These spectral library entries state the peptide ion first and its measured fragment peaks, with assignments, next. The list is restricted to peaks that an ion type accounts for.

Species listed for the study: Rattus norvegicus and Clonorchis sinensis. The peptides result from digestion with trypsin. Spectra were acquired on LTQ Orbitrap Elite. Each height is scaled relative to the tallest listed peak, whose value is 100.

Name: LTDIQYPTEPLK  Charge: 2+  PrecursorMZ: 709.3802
101.070  8 = imm Q
129.101  50 = y1-H2O
130.086  29 = y1-NH3
136.075  77 = imm Y
147.112  85 = y1
187.142  26 = a2
197.127  34 = b2-H2O
215.137  23 = b2
260.196  18 = y2
310.137  20 = internal-PTE-H2O
312.154  37 = b3-H2O
328.149  18 = internal-PTE
330.164  40 = b3
357.247  100 = y3
425.202  7 = internal-PTEP
468.282  17 = y4-H2O
486.290  10 = y4
491.213  7 = internal-YPTE
684.388  44 = y6
847.455  17 = y7
Est. probability: 0.99